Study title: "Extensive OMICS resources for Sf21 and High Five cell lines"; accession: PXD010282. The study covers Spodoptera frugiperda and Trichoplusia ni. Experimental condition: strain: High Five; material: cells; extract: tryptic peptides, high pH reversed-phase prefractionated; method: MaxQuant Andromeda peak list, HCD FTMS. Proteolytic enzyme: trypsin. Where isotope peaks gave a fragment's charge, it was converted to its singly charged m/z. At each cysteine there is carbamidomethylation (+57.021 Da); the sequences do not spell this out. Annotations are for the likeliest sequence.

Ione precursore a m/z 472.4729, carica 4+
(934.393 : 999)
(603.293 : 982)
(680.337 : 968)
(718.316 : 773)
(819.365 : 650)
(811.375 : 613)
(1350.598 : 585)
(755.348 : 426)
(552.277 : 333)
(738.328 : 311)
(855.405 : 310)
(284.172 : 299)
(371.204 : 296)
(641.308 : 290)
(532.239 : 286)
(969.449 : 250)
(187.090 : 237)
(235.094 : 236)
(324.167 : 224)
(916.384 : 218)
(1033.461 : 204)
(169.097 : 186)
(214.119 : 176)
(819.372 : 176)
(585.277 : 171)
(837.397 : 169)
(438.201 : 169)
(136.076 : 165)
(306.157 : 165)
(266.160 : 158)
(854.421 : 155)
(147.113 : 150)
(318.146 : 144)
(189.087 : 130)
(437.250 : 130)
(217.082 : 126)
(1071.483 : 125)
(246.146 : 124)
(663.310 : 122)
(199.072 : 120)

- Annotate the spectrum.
  934.393 -> y8 | 603.293 -> y5 | 718.316 -> y6 | 819.365 -> y7 | 1350.598 -> y12 | 284.172 -> y2 | 371.204 -> y3 | 532.239 -> int(PGYVD) | 324.167 -> int(SVH) | 916.384 -> y8-H2O | 1033.461 -> y9 | 214.119 -> b2 | 585.277 -> b11 2+ | 837.397 -> y15 2+ | 136.076 -> imm Y | 306.157 -> int(SVH-H2O) | 266.160 -> y2-H2O | 854.421 -> b8 | 147.113 -> y1 | 318.146 -> int(PGY) | 189.087 -> int(TS) | 217.082 -> int(DT) | 199.072 -> int(DT-H2O)

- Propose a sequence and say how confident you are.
  VNSVHPGYVDTDMTSHK
Match confidence: very strong

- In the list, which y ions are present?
  y1, y2, y3, y5, y6, y7, y8, y9, y12 and y15.

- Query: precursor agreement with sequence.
  Compared with the calculated m/z (472.4730), the error amounts to -0.2 ppm.

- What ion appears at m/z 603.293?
  m/z 603.293 corresponds to y5, i.e. the last 5 residues (MTSHK), charge 1+.

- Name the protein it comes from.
  carbonyl reductase (NADPH) (LOC113497934, A0A7E5VZ36, Trichoplusia ni), residues 215 to 231.